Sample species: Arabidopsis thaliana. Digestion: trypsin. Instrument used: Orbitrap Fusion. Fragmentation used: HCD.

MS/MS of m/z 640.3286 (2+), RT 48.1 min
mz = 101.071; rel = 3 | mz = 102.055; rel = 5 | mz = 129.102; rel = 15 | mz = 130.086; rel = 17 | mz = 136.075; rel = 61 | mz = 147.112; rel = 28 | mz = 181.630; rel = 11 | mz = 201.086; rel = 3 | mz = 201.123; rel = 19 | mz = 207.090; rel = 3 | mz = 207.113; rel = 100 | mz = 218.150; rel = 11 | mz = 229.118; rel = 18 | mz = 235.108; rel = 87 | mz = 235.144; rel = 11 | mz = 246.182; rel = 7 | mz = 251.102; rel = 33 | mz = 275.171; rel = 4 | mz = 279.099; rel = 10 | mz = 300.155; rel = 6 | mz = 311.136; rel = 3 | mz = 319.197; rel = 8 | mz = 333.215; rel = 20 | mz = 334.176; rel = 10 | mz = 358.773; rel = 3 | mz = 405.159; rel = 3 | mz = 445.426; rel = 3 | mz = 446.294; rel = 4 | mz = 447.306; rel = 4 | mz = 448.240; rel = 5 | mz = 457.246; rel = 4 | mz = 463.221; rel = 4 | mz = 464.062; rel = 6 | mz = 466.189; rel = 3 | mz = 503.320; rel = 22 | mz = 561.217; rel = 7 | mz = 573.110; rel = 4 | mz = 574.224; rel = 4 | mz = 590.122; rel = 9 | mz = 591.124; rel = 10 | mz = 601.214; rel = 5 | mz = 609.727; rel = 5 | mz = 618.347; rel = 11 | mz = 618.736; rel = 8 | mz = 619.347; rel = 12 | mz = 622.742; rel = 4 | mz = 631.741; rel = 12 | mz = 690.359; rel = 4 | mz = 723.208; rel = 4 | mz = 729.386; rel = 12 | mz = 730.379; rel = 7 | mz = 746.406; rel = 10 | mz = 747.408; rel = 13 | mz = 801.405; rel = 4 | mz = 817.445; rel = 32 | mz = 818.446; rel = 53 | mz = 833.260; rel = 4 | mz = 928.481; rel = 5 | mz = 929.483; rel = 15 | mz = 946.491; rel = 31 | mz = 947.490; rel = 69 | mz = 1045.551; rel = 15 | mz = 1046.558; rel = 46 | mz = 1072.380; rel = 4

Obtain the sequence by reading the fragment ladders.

Neutral mass 1278.643 Da (precursor m/z 640.3286, 2+).

With water plus a proton (19.018) as the starting point, the y ladder from the C-terminus reads:
y1 147.112: +128.094 = K
y2 246.182: +99.070 = V
y3 333.215: +87.033 = S
y4 446.294: +113.079 = L/I
y5 503.320: +57.026 = G
y6 618.347: +115.027 = D
y7 746.406: +128.059 = Q
y8 817.445: +71.039 = A
y9 946.491: +129.046 = E
y10 1045.551: +99.060 = V
Taking the last y ion from MH+ leaves 234.10 = a mass that would fit A + Y, or F + S, or H + P

b series, N-terminal residue first, counted from a proton (1.007):
b2 235.108: +234.101 = a mass that would fit A + Y, or F + S, or H + P
b3 334.176: +99.068 = V
b4 463.221: +129.045 = E

So far the sequence reads [234.101]VEAQDGLSVK, with masses in place of the unread parts. L stands for leucine or isoleucine, which have the same mass.

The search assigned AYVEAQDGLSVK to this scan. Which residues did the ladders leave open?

234.101 = AY (calculated 234.100)
The whole peptide comes to 1278.646 Da, against 1278.643 measured.

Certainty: 99%
Assignments: 147.112: y1, 246.182: y2, 333.215: y3, 446.294: y4, 503.320: y5, 618.347: y6, 746.406: y7, 817.445: y8, 946.491: y9, 1045.551: y10, 235.108: b2, 334.176: b3, 463.221: b4, 129.102: y1-18, 130.086: y1-17, 729.386: y7-17, 928.481: y9-18, 207.113: a2, 201.086: int EA, 201.123: int LS, 229.118: int VE, 300.155: int VEA, 101.071: imm(Q), 102.055: imm(E), 136.075: imm(Y)